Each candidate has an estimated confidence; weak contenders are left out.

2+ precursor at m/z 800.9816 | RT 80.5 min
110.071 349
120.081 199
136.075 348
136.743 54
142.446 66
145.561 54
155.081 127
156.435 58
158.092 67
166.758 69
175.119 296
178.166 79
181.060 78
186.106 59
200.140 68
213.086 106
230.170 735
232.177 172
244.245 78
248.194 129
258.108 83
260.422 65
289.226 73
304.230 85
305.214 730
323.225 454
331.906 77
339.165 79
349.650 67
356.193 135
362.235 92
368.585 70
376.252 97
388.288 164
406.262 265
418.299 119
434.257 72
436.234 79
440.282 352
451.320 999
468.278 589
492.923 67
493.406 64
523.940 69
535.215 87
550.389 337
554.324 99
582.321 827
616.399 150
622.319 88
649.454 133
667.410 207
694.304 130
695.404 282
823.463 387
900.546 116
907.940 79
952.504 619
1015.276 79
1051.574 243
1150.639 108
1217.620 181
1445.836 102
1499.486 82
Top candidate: [TMTpro]-YNLQEVVK[TMTpro] (0.99)
Modified residues: a TMTpro tag on the N-terminus and a TMTpro tag on K8; Theoretical neutral mass: 1599.9481 Da; Mass error: +0.3 ppm; Explained intensity: 52%; Bond coverage: 7 of 7; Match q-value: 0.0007; Taxon: Mus musculus; Measured neutral mass: 1599.949 Da; Residues the ladder does not order: none
Annotated peaks:
110.071 349 unknown
120.081 199 unknown
136.075 348 immonium Y
136.743 54 unknown
142.446 66 unknown
145.561 54 unknown
155.081 127 unknown
156.435 58 unknown
158.092 67 unknown
166.758 69 unknown
175.119 296 unknown
178.166 79 unknown
181.060 78 unknown
186.106 59 unknown
200.140 68 unknown
213.086 106 unknown
230.170 735 unknown
232.177 172 unknown
244.245 78 unknown
248.194 129 unknown
258.108 83 internal QE
260.422 65 unknown
289.226 73 unknown
304.230 85 unknown
305.214 730 intact tag
323.225 454 unknown
331.906 77 unknown
339.165 79 unknown
349.650 67 unknown
356.193 135 internal NLQ
362.235 92 unknown
368.585 70 unknown
376.252 97 unknown
388.288 164 unknown
406.262 265 unknown
418.299 119 unknown
434.257 72 unknown
436.234 79 unknown
440.282 352 a1
451.320 999 y1
468.278 589 b1
492.923 67 unknown
493.406 64 unknown
523.940 69 unknown
535.215 87 unknown
550.389 337 y2
554.324 99 a2
582.321 827 b2
616.399 150 unknown
622.319 88 unknown
649.454 133 y3
667.410 207 a3
694.304 130 unknown
695.404 282 b3
823.463 387 b4
900.546 116 unknown
907.940 79 unknown
952.504 619 b5
1015.276 79 unknown
1051.574 243 b6
1150.639 108 b7
1217.620 181 unknown
1445.836 102 unknown
1499.486 82 unknown

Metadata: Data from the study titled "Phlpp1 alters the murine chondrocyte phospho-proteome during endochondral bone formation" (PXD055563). Origin (species): Mus musculus. Conditions of this sample: material: chondrocytes; extract: total protein (unenriched); fraction: 08. Cleavage enzyme: trypsin. Data were collected on Orbitrap Fusion Lumos.